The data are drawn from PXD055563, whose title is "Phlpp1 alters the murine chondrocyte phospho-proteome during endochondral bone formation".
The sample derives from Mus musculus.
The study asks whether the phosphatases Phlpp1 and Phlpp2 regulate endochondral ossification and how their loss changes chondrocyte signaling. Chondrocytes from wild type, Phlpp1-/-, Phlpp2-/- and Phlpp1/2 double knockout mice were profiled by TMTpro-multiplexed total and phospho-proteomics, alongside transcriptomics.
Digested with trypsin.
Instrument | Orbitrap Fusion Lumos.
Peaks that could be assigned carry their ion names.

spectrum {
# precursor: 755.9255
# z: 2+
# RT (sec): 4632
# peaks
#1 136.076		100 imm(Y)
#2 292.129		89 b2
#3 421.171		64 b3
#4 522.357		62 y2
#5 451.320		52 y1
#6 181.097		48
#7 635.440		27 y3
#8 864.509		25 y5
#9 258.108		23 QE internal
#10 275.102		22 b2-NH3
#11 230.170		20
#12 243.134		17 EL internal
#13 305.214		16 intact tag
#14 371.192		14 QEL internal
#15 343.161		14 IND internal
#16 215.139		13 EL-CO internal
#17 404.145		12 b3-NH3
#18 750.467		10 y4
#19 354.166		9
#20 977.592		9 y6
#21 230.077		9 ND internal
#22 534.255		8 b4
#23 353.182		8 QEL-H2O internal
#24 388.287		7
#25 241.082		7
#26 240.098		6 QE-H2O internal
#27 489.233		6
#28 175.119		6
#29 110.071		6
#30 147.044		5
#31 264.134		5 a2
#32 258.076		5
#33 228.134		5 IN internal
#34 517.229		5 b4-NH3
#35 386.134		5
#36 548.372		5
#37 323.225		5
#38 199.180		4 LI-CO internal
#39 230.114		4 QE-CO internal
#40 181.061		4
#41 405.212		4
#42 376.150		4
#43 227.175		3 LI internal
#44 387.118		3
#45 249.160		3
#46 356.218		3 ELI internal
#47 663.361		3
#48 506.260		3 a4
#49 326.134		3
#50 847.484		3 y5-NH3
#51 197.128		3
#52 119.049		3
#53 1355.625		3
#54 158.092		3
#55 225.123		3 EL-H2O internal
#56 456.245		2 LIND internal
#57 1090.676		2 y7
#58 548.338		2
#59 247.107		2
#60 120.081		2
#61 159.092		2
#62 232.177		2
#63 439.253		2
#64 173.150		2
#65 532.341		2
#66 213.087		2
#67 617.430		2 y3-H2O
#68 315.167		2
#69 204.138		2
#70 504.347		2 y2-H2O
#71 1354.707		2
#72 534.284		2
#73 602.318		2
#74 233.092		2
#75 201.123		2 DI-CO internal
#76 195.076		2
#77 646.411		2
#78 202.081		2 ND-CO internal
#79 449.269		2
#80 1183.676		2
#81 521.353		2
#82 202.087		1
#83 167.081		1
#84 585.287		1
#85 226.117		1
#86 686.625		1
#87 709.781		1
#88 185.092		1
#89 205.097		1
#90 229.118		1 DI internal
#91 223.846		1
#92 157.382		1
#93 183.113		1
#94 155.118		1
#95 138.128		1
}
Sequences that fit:
  YQELINDIAK[TMTpro] [very high]
Chemical formula: C62[13C]7H112N14[15N]2O21; Calculated monoisotopic mass: 1509.8363 Da; Precursor error: +0.1 ppm; Intensity explained: 74%; Bonds covered: 8 of 9; Taxon: Mus musculus; Neutral mass: 1509.836 Da; Stretches of unproven order: Y1-Q2